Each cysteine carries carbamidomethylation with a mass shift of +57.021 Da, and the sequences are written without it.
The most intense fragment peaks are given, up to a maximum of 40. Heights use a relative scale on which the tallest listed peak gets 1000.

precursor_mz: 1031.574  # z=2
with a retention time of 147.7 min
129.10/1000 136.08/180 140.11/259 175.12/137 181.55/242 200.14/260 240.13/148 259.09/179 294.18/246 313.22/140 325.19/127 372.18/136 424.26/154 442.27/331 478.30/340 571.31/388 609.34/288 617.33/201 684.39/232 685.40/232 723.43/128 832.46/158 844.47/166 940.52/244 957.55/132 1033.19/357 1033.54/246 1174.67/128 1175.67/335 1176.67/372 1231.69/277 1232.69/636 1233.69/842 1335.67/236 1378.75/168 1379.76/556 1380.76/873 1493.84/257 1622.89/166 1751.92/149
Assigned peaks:
y1-H2O 129.10
y2 294.18
b3 313.22
internal PVQ 325.19
internal EEI 372.18
b4-H2O 424.26
b4 442.27
y3 478.30
b5 571.31
y4 609.34
b6 684.39
y9 1174.67
y10 1231.69
y11 1378.75
Peptide: IAKEEIFGPVQQIMK(prop)FK
Certainty: high
Elemental formula: C97H156N22O25S
Monoisotopic mass: 2061.1333 Da
Intensity explained: 34%
Bond coverage: 9 of 16
From protein: Aldehyde dehydrogenase 1A1 (ALDH1A1, P00352)
Location: 396-412

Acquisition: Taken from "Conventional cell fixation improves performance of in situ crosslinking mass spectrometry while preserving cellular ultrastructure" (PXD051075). Species listed for the study: Escherichia coli and Homo sapiens. Sample details: strain: A549; material: cells; treatment: no fixation; dose: 1 mM labeling reagent; time: 30 min labeling; medium: Ham's F-12K with 10% FBS. Protein digestion was performed with trypsin. Recorded with HCD fragmentation (instrument: Orbitrap Eclipse).